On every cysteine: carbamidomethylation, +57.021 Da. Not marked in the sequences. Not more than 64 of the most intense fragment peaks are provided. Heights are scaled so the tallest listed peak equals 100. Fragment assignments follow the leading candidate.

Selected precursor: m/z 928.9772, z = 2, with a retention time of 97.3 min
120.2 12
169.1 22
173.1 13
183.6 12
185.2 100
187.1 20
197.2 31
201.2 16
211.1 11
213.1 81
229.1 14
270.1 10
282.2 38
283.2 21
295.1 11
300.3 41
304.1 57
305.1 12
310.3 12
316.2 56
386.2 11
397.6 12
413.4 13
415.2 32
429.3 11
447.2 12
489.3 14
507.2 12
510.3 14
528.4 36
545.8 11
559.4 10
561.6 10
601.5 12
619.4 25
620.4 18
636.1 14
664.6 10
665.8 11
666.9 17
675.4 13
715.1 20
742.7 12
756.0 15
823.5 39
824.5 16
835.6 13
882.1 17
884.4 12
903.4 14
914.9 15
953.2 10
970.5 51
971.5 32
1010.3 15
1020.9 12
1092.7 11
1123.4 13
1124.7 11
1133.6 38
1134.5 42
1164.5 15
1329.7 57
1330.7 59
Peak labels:
immonium F: 120.2
a2: 185.2
b2: 213.1
b3-H2O: 282.2
b3: 300.3
y2: 304.1
b4: 413.4
b5-H2O: 510.3
b5: 528.4
y5: 619.4
y7: 823.5
y7+i: 824.5
y8: 970.5
y8+i: 971.5
y9: 1133.6
y11: 1329.7
y11+i: 1330.7
Candidates: {"IVSLDPVYFGFTVDER": "very high, 99%"}
Formula: C87H129N19O26; Calculated monoisotopic mass: 1855.9356 Da; Error: +2.3 ppm; Cleavages seen: 9 of 15; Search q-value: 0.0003; Precursor neutral mass: 1855.940 Da

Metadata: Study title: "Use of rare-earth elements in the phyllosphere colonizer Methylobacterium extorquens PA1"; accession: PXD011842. The sample was obtained from Methylorubrum extorquens PA1. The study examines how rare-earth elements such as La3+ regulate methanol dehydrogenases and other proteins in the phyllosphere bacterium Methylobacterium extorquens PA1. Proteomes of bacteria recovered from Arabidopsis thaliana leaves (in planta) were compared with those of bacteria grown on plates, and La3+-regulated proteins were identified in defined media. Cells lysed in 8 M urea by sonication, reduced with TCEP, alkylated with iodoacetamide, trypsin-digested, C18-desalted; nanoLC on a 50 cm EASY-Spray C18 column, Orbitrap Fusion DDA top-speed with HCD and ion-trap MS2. The sample: strain: PA1; material: bacterial cells. The proteins underwent trypsin digestion. Instrument and fragmentation method: Orbitrap Fusion, HCD. The fragment scans are low resolution (about ±0.5 m/z).